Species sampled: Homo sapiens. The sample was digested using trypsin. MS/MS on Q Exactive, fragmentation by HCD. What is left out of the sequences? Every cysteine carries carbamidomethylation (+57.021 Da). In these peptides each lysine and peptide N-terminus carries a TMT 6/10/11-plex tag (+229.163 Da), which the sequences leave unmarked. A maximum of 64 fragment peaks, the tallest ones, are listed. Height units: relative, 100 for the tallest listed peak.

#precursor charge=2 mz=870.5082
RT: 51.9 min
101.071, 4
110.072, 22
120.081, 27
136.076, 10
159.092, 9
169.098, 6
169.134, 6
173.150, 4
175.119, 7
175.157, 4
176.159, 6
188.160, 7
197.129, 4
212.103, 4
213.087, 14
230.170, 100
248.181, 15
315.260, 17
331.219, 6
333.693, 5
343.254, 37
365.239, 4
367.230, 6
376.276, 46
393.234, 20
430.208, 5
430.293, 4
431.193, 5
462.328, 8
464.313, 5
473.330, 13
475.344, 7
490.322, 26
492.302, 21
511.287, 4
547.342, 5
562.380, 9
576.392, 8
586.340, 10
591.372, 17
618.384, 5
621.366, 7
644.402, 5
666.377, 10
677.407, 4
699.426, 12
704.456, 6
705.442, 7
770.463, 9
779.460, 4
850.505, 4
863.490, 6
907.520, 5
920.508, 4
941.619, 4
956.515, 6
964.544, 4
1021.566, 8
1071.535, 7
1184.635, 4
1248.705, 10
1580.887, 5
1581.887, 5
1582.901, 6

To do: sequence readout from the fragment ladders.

Precursor m/z 870.5082 at 2+ works out to 1739.002 Da neutral mass.

y ladder, starting at 19.018 for water plus a proton, read from the C-terminus:
y1 376.276: +357.258 = K(+229.16)
y2 475.344: +99.068 = V
y3 562.380: +87.036 = S
y4 677.407: +115.027 = D
MH+ exceeds the last y ion by 1062.60, corresponding to residues not identified by this step

For the b series, read from the N-terminus and start from a proton (1.007):
b1 343.254: +342.247 = L/I with the terminal +229.16
b2 490.322: +147.068 = F
b3 621.366: +131.044 = M
b5 863.490: +242.124 = a gap that fits E + L/I (order open)
b6 964.544: +101.054 = T

From b 964.544, y 677.407 and the neutral mass: 99.07 = V

Sequence with mass gaps: LFM[242.124 Da]TVDSVK. I and L are not distinguished.

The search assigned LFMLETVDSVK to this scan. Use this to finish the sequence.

LE weighs 242.127, for the gap of 242.124.
Its calculated mass is 1738.994 Da, and the precursor gives 1739.002.

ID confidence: 99%
Marked peaks: y1 (376.276), y2 (475.344), y3 (562.380), y4 (677.407), b1 (343.254), b2 (490.322), b3 (621.366), b5 (863.490), b6 (964.544), a1 (315.260), a2 (462.328), imm. F (120.081), intact tag (230.170)